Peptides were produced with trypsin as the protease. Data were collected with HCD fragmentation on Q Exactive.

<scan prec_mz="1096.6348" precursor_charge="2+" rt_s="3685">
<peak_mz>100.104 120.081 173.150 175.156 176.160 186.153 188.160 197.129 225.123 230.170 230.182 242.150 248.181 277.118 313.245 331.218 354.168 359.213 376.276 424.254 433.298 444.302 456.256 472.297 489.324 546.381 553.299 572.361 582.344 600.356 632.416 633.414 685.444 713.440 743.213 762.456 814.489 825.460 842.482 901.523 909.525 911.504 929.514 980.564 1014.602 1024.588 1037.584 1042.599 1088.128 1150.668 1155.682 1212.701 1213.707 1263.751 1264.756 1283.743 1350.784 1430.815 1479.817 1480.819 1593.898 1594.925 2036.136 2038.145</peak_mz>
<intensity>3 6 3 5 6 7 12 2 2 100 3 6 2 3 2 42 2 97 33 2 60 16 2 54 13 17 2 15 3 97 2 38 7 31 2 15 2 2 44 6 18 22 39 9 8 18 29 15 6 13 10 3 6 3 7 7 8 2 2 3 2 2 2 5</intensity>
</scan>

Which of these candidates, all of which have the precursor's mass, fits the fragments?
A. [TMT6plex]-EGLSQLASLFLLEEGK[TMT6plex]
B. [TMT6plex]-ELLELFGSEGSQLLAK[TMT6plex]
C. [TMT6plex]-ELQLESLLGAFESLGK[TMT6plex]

(C)
Matches (b and y ions) = 4 for A, 3 for B and 23 for C.

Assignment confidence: 0.99
Assigned peaks: 230.17 = cleaved tag, 600.36 = b3, 359.21 = b1, 433.30 = y2, 472.30 = b2, 842.48 = b5, 331.22 = a1, 929.51 = b6, 633.41 = y4, 376.28 = y1, 713.44 = b4, 1037.58 = y8, 911.50 = b6-H2O, 909.53 = y6, 1024.59 = b7-H2O, 546.38 = y3, 444.30 = a2, 1042.60 = b7, 572.36 = a3, 762.46 = y5, 1150.67 = y9, 1155.68 = b8, 980.56 = y7, 1350.78 = y11, 1014.60 = a7, 685.44 = a4, 1283.74 = b10, 120.08 = immonium F, 1088.13 = precursor-NH3^2, 901.52 = a6, 242.15 = int(LQ), 277.12 = int(FE), 1263.75 = y10, 1480.82 = y12 isotope, 1212.70 = b9, 582.34 = b3-H2O, 814.49 = a5, 1479.82 = y12, 1430.82 = b11, 825.46 = b5-NH3